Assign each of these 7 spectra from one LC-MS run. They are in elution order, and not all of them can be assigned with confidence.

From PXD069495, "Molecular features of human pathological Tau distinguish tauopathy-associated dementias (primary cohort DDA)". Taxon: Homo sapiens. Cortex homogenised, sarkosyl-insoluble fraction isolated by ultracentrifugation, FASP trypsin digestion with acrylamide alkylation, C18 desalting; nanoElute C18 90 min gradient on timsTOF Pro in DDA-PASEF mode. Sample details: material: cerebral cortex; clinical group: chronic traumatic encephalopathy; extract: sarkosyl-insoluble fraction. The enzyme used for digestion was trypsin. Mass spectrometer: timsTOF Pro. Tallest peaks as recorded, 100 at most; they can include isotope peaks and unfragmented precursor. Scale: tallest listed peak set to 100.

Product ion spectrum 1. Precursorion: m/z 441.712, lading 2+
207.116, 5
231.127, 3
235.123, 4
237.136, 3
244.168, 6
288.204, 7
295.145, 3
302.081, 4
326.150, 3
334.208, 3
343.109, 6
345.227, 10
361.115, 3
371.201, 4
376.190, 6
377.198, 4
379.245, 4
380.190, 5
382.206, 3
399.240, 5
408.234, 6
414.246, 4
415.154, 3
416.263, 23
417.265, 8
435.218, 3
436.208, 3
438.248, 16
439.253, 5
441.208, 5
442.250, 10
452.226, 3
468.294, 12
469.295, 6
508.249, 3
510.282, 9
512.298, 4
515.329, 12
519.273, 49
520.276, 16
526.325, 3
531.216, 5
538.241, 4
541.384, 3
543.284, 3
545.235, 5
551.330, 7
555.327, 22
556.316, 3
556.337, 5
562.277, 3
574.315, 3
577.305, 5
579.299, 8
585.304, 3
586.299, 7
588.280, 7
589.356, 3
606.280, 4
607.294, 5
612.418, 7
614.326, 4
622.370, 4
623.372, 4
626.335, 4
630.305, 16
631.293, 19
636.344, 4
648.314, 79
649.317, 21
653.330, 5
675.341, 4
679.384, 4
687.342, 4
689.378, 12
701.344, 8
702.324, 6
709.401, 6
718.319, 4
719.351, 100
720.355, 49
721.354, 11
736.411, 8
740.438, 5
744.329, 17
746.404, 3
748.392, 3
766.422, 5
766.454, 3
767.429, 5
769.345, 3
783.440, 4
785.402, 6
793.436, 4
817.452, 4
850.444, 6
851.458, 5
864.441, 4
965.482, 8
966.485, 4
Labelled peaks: a2 (207.116) | y2 (288.204) | y3 (345.227) | y4 (519.273) | y4 M+1 (520.276) | y5-H2O (630.305) | y5-NH3 (631.293) | y5 (648.314) | y5 M+1 (649.317) | y6-H2O (701.344) | y6-NH3 (702.324) | y6 (719.351) | y6 M+1 (720.355) | y6 M+2 (721.354)
Best hit: YAEC(pam)GLR
Reliability: confident
Could also be: none
Chemical formula: C37H59N11O12S; Explained intensity: 46%; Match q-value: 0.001; Observed mass: 881.409 Da; Residues whose order the peaks leave open: L6-R7

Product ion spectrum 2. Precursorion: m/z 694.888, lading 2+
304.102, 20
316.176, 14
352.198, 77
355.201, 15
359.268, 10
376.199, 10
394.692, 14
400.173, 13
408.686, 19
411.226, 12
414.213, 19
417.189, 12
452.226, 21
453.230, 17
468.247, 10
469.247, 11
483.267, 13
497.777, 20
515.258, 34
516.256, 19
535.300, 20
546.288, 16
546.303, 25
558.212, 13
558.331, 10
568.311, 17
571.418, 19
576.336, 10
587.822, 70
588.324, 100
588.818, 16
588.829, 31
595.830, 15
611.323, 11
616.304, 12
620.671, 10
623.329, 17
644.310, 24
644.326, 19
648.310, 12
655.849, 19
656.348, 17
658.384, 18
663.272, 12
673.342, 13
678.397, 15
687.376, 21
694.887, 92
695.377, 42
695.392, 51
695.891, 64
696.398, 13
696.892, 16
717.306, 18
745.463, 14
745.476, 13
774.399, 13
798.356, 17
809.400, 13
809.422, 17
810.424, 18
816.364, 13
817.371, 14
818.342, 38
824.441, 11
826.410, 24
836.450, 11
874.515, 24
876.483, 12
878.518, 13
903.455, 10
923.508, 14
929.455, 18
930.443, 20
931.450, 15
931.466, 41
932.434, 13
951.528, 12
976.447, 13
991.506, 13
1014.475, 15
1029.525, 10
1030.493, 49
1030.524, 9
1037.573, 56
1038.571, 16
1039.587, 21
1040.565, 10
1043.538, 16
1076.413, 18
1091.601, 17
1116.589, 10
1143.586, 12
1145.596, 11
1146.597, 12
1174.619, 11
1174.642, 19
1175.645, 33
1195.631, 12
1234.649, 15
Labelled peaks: b3 (352.198) | y3 (359.268) | internal LHY (414.213) | b4 (515.258) | b4 M+1 (516.256) | y5 (571.418) | y9^2 (587.822) | y9^2 M+1 (588.324) | y9^2 M+2 (588.829) | a5 (616.304) | b5 (644.310) | parent^2 (694.887) | parent^2 M+1 (695.392) | parent^2 M+2 (695.891) | parent^2 M+3 (696.398) | y6 (745.463) | b6 (818.342) | y7 (874.515) | b8 (1030.493) | y8 (1037.573) | y8 M+1 (1038.571) | b9 (1143.586) | y9 (1174.619)
Best hit: TLHYEC(pam)IVLVK
Reliability: confident
Could also be: none
Chemical formula: C64H105N15O17S; Explained intensity: 41%; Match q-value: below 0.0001; Observed mass: 1387.761 Da; Residues whose order the peaks leave open: T1-L2, I7-V8, V10-K11

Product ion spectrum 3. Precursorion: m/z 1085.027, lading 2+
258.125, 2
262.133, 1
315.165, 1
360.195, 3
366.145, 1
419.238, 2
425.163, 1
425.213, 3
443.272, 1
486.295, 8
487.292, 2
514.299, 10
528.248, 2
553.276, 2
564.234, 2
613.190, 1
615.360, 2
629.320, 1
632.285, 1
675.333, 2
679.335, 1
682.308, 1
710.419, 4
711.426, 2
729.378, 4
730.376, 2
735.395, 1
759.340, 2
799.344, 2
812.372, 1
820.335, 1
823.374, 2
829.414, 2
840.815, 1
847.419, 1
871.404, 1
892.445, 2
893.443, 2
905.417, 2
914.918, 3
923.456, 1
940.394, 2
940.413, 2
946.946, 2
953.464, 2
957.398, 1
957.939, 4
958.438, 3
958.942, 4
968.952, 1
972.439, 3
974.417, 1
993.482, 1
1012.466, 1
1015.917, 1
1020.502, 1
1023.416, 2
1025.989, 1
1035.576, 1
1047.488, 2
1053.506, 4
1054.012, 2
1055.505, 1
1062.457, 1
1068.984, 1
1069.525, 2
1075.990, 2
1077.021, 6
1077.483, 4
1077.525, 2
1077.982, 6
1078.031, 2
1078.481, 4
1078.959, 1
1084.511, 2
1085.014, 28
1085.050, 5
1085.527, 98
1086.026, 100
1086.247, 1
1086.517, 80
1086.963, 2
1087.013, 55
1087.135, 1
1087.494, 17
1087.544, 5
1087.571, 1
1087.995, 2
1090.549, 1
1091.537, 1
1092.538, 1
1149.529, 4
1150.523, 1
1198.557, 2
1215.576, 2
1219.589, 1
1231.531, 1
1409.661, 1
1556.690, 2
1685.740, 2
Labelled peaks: b3 (360.195) | y4 (486.295) | b6 (675.333) | y6 (729.378) | y6 M+1 (730.376) | y7 (892.445) | y15^2 (905.417) | y8 (1020.502) | parent-H2O^2 (1075.990) | parent^2 (1085.014) | b10-CH4SO (1085.527) | y9 (1091.537) | y9 M+1 (1092.538) | b10 (1149.529) | b10 M+1 (1150.523) | y10 (1219.589)
Best hit: M(ox)IVSDIM(ox)QQAQYDQPLEK
Reliability: confident
Could also be: none
Chemical formula: C92H149N23O33S2; Explained intensity: 28%; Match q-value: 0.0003; Observed mass: 2168.039 Da; Residues whose order the peaks leave open: M1-V3, S4-I6, M7-Q8, D13-Q14, P15-K18

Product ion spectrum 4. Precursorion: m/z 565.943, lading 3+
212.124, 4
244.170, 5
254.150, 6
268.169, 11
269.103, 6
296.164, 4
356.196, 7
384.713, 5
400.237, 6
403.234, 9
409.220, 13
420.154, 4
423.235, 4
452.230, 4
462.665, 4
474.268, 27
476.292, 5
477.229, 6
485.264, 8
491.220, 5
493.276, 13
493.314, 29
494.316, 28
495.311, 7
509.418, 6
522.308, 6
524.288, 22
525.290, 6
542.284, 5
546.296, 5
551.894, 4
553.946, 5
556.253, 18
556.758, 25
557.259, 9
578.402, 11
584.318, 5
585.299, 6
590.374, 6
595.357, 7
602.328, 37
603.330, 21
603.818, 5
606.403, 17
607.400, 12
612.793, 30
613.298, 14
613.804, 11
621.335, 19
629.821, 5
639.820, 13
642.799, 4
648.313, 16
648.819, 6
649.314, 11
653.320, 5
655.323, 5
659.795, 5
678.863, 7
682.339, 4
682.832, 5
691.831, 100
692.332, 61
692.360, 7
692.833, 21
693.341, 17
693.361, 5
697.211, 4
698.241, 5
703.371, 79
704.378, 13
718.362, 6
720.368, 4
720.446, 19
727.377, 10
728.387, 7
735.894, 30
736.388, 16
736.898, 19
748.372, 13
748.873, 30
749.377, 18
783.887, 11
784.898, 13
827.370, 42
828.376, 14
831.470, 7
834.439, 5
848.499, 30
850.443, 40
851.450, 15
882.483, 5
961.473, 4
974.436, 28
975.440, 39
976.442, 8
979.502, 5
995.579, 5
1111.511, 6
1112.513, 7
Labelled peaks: y3^2 (212.124) | b3-H2O (296.164) | internal SALH (409.220) | y3 (423.235) | y4 (524.288) | y4 M+1 (525.290) | y8^2 (556.253) | y9^2 (612.793) | y9^2 M+1 (613.298) | y9^2 M+2 (613.804) | y10^2 (648.313) | y10^2 M+1 (648.819) | y5 (653.320) | y11-H2O^2 (682.832) | y11^2 (691.831) | y11^2 M+1 (692.332) | y11^2 M+2 (692.833) | y11^2 M+3 (693.341) | y12^2 (748.372) | y13^2 (783.887) | y6 (827.370) | y6 M+1 (828.376) | y7 (974.436) | y8 (1111.511) | y8 M+1 (1112.513)
Best hit: EAISALHFC(pam)ETFTR
Reliability: confident
Could also be: none
Chemical formula: C75H114N20O23S; Explained intensity: 35%; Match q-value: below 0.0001; Observed mass: 1694.807 Da; Residues whose order the peaks leave open: F12-R14

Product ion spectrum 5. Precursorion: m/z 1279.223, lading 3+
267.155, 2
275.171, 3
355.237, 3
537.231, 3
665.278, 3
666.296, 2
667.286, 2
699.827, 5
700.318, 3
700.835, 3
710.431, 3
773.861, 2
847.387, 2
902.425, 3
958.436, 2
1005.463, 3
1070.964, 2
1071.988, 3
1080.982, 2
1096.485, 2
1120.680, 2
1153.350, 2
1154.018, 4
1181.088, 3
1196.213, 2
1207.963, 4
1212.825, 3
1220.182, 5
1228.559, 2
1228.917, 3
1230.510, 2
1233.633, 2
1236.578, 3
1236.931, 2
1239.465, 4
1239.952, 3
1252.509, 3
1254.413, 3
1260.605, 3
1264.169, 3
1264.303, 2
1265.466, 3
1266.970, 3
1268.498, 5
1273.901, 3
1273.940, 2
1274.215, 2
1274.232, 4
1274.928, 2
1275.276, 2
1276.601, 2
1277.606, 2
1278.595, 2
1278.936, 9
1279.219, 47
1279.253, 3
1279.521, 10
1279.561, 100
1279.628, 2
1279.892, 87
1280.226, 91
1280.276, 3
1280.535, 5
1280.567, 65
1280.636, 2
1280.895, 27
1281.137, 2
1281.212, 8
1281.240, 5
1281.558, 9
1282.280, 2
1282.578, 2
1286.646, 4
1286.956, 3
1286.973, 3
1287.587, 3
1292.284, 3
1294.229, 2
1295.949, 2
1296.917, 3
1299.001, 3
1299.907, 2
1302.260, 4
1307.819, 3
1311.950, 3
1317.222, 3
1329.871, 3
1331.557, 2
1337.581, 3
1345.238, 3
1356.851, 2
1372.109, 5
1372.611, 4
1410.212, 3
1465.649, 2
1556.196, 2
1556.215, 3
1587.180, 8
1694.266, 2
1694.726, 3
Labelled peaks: y3 (275.171) | b5 (537.231) | y13^2 (699.827) | parent^3 (1279.219) | parent^3 M+1 (1279.561) | parent^3 M+2 (1279.892) | parent^3 M+3 (1280.226)
Best hit: SYAQSQGWWTGEGEFNFSEVFSPVEDHLDC(pam)GAGK
Reliability: tentative
Could also be: none
Observed mass: 3834.647 Da

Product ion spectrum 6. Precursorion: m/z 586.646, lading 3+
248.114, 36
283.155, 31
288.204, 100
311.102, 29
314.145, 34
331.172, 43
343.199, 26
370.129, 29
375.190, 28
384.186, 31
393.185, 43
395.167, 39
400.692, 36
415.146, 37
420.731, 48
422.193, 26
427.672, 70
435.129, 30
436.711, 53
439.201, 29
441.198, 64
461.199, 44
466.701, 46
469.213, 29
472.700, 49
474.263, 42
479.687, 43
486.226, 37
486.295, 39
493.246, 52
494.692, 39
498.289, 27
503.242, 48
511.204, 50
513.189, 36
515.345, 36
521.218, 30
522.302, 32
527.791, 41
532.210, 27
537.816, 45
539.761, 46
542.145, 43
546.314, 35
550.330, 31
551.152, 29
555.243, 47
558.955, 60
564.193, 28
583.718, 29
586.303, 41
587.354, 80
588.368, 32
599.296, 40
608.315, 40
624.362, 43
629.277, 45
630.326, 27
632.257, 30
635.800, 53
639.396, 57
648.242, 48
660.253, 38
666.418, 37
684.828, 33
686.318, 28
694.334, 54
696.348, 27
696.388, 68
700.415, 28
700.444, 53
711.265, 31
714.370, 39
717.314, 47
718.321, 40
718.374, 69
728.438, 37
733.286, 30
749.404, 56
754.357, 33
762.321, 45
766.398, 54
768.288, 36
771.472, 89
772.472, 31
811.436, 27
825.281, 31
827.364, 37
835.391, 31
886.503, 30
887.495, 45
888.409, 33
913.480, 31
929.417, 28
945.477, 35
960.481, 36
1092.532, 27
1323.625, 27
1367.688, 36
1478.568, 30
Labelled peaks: y2 (288.204) | b3-NH3 (370.129) | y4 (474.263) | b4 (486.226) | b5 (660.253) | y6 (700.444) | y7 (771.472) | y7 M+1 (772.472) | y8 (886.503)
Best hit: QEEVC(pam)VIDALLADIR
Reliability: fairly confident
Could also be: none
Chemical formula: C75H128N20O26S; Explained intensity: 11%; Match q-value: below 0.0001; Observed mass: 1756.916 Da; Residues whose order the peaks leave open: Q1-V4, V6-I7, A12-D13, I14-R15

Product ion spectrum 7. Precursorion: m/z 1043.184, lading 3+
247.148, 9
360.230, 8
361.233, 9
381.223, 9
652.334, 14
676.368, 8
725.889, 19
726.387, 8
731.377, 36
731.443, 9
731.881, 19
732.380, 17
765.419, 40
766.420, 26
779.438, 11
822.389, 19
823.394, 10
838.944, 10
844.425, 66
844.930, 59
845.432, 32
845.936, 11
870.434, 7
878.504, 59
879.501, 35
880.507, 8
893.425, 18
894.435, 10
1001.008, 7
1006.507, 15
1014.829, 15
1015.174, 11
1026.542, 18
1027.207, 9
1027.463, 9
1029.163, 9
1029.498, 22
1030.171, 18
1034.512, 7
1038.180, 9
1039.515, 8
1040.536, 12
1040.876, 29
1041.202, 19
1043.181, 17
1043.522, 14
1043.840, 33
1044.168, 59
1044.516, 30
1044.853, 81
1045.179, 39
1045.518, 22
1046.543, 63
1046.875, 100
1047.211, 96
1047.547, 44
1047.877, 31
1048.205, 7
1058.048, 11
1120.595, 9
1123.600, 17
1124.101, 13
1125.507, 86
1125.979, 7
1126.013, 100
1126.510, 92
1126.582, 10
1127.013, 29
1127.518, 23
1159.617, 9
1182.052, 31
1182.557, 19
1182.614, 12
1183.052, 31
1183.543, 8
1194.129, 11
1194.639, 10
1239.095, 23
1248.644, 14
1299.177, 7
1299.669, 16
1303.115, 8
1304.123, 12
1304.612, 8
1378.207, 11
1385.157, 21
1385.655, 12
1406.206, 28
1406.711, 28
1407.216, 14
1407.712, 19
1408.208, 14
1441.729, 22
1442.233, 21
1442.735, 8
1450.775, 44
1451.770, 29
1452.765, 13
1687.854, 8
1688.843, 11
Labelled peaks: b2 (247.148) | b3 (360.230) | y3 (381.223) | b5 (652.334) | b6 (765.419) | b6 M+1 (766.420) | b7 (878.504) | b7 M+1 (879.501) | b7 M+2 (880.507) | parent^3 (1043.181) | parent^3 M+1 (1043.522) | y19^2 (1125.507) | y19^2 M+1 (1126.013) | y19^2 M+2 (1126.510) | y19^2 M+3 (1127.013) | y20^2 (1182.052) | y20^2 M+1 (1182.557) | y20^2 M+2 (1183.052) | y22^2 (1303.115)
Best hit: VFLYELLPESPFFLEC(pam)NSFTSPDPHK
Reliability: fairly confident
Could also be: none
Chemical formula: C148H211N31O42S; Explained intensity: 27%; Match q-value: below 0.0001; Observed mass: 3126.530 Da; Residues whose order the peaks leave open: V1-F2, P8-D23, P24-K26